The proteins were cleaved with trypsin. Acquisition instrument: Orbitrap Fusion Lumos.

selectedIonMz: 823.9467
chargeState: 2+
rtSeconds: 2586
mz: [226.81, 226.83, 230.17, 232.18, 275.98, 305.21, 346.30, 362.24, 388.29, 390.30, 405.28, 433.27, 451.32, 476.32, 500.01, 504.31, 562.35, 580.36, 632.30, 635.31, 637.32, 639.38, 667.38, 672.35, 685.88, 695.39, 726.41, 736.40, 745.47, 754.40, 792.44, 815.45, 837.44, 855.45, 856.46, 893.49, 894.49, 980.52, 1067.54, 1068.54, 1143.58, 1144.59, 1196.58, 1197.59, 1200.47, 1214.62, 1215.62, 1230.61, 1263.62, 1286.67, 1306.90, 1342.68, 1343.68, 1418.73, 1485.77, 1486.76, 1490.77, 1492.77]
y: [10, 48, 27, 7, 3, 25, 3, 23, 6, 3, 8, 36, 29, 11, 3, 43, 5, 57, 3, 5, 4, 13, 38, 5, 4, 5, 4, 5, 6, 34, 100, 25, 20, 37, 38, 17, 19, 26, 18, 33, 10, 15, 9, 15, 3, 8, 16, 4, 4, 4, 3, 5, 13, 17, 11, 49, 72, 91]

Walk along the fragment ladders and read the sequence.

A neutral mass of 1645.879 Da follows from the precursor at m/z 823.9467 with charge 2+.

Stepping through the y ions from the C-terminus, beginning from water plus a proton (19.018):
y1 451.32: +432.30 = K(+304.21)
y2 580.36: +129.04 = E
y3 695.39: +115.03 = D
y4 792.44: +97.05 = P
y5 893.49: +101.05 = T
y6 980.52: +87.03 = S
y7 1143.58: +163.06 = Y
y8 1214.62: +71.04 = A
Step from the final y ion to the whole peptide (MH+): 432.27 = tentatively Q, or A + G, after taking off the terminal +304.21, order unknown

b-ion ladder, read starting at the N-terminus, from a single proton (1.007):
b1 362.24: +361.23 = G with the terminal +304.21
b2 433.27: +71.03 = A
b3 504.31: +71.04 = A
b4 667.38: +163.07 = Y
b5 754.40: +87.02 = S
b6 855.45: +101.05 = T
b8 1067.54: +212.09 = tentatively D + P, order unknown
b9 1196.58: +129.04 = E
What remains between the final b ion and the whole peptide (MH+, less water)? 432.30 = K(+304.21)

Match = (tmtpro)-GAAYSTPDEK(tmtpro), mass (calc.) = 1645.881 Da.

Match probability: 99%
Ions assigned: y4 792.44, y2 580.36, b3 504.31, b4 667.38, b6 13C 856.46, b6 855.45, b2 433.27, b5 754.40, y1 451.32, y6 980.52, intact tag 305.21, b1 362.24, b6-H2O 837.44, y5 13C 894.49, b8 1067.54, y5 893.49, y8-NH3 1197.59, a4 639.38, a3 476.32, y7 1143.58, b9 1196.58, y8 1214.62, a2 405.28, y2-H2O 562.35, y3 695.39, b5-H2O 736.40, a5 726.41